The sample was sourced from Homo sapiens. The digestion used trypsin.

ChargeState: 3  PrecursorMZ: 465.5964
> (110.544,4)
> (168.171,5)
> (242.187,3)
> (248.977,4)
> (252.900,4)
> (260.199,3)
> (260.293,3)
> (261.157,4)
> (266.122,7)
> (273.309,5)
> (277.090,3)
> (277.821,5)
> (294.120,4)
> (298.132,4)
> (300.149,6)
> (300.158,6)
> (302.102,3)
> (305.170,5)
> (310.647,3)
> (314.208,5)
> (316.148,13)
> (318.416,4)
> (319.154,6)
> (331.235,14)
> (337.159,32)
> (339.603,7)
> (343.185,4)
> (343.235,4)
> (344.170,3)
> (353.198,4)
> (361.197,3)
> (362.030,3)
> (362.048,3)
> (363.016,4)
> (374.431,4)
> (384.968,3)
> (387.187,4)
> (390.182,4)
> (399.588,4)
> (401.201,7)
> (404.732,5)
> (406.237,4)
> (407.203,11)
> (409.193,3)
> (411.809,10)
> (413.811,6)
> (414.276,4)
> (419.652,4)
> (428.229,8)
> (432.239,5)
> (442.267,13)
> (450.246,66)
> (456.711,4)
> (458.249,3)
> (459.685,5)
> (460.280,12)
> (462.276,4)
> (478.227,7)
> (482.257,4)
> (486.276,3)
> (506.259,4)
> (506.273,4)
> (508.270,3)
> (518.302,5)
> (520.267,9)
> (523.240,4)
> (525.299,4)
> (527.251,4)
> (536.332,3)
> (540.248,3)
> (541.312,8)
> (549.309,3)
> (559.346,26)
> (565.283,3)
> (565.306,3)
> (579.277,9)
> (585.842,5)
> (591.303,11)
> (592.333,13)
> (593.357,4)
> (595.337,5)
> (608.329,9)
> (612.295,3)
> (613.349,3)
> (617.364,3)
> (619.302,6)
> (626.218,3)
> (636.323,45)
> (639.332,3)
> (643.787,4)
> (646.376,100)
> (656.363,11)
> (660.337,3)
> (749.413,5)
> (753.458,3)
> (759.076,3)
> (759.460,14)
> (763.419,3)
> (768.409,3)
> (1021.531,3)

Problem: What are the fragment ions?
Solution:
260.199 → y2
331.235 → y3
460.280 → y4
559.346 → y5
646.376 → y6
759.460 → y7
337.159 → b3
450.246 → b4
636.323 → b5
749.413 → b6
242.187 → y2-18
314.208 → y3-17
442.267 → y4-18
319.154 → b3-18
432.239 → b4-18
619.302 → b5-17
608.329 → a5
300.158 → internal VEA
316.148 → internal SVE
387.187 → internal SVEA
428.229 → internal QLW
541.312 → internal QLWL

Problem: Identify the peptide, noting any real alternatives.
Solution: AHQLWLSVEALK [confident]

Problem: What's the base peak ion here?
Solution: The identity of the m/z 646.376 peak is y6: the last 6 residues (SVEALK), charge 1+.